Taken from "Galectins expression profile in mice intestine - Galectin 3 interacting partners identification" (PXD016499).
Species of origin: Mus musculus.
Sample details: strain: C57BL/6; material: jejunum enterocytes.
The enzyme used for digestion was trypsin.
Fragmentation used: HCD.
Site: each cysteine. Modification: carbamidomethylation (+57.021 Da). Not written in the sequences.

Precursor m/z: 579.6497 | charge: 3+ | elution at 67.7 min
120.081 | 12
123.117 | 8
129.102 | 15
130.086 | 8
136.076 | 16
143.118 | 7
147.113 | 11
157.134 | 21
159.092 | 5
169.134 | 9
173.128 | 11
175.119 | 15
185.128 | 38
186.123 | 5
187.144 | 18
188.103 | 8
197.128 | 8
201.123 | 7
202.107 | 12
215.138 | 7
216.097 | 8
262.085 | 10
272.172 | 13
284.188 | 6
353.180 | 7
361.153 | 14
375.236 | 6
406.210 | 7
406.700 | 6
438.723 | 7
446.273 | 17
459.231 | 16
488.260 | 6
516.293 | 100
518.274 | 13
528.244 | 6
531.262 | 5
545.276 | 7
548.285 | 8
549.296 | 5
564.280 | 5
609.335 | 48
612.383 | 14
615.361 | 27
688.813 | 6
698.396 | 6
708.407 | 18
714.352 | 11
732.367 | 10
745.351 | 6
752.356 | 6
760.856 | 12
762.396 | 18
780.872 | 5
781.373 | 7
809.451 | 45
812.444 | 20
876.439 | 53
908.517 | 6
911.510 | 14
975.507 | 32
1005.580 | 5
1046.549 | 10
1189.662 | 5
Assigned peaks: 175.119: y1 +R, 375.236: y3 +SI, 446.273: y4 +A, 609.335: y5 +Y, 708.407: y6 +V, 809.451: y7 +T, 908.517: y8 +V, 1005.580: y9 +P, 1189.662: y11 +PS, 216.097: b2 +NT, 548.285: b5 +GKF, 732.367: b7 +PS, 531.262: b5-NH3, 714.352: b7-H2O, 406.210: b8-H2O++, 406.700: b8-NH3++, 188.103: a2, 120.081: Imm-F, 136.076: Imm-Y
Peptide matches:
- NTGKFPSPVTVYASIR 99%
PTMs: none
Error: +0.9 ppm
Matched intensity: 29%
Bonds covered: 10 of 15
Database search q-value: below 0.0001
Source protein: Calcium-activated chloride channel regulator 1 (Clca1, Q9D7Z6)
Protein positions: 601-616
Species: Mus musculus